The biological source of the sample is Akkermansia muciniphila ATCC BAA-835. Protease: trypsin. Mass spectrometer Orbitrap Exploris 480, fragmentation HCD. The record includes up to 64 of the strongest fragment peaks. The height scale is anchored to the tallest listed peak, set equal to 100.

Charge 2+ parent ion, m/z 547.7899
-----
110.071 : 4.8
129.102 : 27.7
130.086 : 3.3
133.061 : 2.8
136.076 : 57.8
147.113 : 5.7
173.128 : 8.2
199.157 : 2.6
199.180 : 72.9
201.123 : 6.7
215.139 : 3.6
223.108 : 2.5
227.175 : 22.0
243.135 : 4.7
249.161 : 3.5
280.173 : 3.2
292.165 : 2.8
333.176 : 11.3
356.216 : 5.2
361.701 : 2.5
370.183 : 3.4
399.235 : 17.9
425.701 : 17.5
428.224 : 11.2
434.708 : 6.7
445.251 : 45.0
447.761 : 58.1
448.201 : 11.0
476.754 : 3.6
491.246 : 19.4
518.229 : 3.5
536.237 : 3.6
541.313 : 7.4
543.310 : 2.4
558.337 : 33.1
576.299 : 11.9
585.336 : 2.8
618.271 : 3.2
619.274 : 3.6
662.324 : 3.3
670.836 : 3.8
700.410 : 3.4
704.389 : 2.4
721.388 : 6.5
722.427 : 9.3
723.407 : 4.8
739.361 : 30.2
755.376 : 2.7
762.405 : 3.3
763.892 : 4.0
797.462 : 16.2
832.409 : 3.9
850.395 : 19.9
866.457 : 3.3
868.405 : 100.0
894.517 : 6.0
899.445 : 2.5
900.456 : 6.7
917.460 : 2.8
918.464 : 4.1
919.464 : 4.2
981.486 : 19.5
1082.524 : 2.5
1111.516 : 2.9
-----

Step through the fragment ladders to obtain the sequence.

A precursor at m/z 547.7899 with charge 2+ means a neutral mass of 1093.565 Da.

From the C-terminus, the y series, with water plus one proton (19.018) as its origin:
y1 147.113: +128.095 = K
y 333.176: +186.063 = a gap that could be W, or A + D, or E + G
y 448.201: +115.025 = D
y 576.299: +128.098 = K
y 739.361: +163.062 = Y
y 868.405: +129.044 = E
y 981.486: +113.081 = L/I
Final y -> MH+: 113.09 = L/I

b series, read from the N-terminus, starting from a proton (1.007):
b2 227.175: +226.168 = possibly L/I + L/I
b3 356.216: +129.041 = E
b 762.405: +406.189 = an unresolved gap
Whole peptide (MH+, less water) minus the last b ion: 314.16 = a gap that could be K + W, or Q + W

Result: LLEYKD<gap 186.063>K, incomplete where a mass is shown. L = Leu or Ile.

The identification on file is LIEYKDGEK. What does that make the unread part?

186.063 = GE (calculated 186.064)
The peptide's calculated mass is 1093.566 Da.

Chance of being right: 0.99
Assigned peaks: 147.11 is y1, 333.18 is y3, 448.20 is y4, 576.30 is y5, 739.36 is y6, 370.18 is y6++, 868.41 is y7, 434.71 is y7++, 981.49 is y8, 491.25 is y8++, 227.18 is b2, 356.22 is b3, 762.41 is b6, 129.10 is y1-H2O, 130.09 is y1-NH3, 850.40 is y7-H2O, 425.70 is y7-H2O++, 199.18 is a2, 215.14 is internal IE-CO, 243.14 is internal IE, 292.17 is internal YK, 536.24 is internal EYKD, 136.08 is imm Y